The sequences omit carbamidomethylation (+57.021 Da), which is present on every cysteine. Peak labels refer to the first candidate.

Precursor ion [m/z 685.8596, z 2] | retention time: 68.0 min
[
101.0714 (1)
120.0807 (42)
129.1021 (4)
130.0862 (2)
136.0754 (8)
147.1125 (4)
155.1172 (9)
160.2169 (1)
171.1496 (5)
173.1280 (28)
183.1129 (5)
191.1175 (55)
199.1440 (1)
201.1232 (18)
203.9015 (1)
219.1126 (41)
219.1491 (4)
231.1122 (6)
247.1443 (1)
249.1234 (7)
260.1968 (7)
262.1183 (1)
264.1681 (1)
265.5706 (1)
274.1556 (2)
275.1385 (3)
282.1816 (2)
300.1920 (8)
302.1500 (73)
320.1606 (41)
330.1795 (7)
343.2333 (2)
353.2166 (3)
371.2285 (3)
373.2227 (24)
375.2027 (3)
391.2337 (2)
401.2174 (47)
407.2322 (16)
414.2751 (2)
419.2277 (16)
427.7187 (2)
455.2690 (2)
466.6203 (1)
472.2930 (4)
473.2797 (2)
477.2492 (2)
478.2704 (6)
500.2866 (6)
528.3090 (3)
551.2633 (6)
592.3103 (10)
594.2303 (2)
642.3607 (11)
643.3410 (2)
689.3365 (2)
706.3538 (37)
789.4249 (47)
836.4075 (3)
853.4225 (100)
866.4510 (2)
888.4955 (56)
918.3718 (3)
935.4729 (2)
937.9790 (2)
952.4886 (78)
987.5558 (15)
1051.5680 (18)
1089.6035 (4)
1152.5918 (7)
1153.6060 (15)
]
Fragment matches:
immonium F: 120.0807
y1-H2O: 129.1021
y1-NH3: 130.0862
y1: 147.1125
int(VV-CO): 171.1496
int(TV-CO): 173.1280
int(TV-H2O): 183.1129
a2: 191.1175
int(VV): 199.1440
int(TV): 201.1232
b2: 219.1126
int(VF-CO): 219.1491
int(FT-H2O): 231.1122
int(VF): 247.1443
int(FT): 249.1234
y2: 260.1968
int(FN): 262.1183
int(TVV-H2O): 282.1816
int(TVV): 300.1920
b3-H2O: 302.1500
b3: 320.1606
y3-CH4SO: 343.2333
a4: 391.2337
b4-H2O: 401.2174
y3: 407.2322
b4: 419.2277
y4: 478.2704
b5-H2O: 500.2866
y5: 592.3103
y6-CH4SO: 642.3607
y6: 706.3538
y7-CH4SO: 789.4249
y7: 853.4225
y8-CH4SO: 888.4955
y8-NH3: 935.4729
y8: 952.4886
y9-CH4SO: 987.5558
y9: 1051.5680
Potential peptides:
- AFTVVFNNAM(ox)LK (confident)
Monoisotopic mass: 1369.7064 Da | Mass error: -1.3 ppm | Share of listed intensity explained: 87% | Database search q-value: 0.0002 | Species: Drosophila melanogaster | Precursor neutral mass: 1369.705 Da | Residues the ladder does not order: A1-F2

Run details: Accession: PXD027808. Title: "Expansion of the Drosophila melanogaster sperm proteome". Biological source: Drosophila melanogaster. Proteomic analysis of sperm isolated from seminal vesicles of Drosophila melanogaster males to expand the sperm proteome. Sperm came from 7-day-old virgin and mated males, about 300 males pooled per replicate, with two biological replicates per condition planned. Conditions of this sample: strain: w1118; material: sperm from seminal vesicles; time: 7 days old; medium: cornmeal medium. Proteins were digested with trypsin. Spectra from Q Exactive.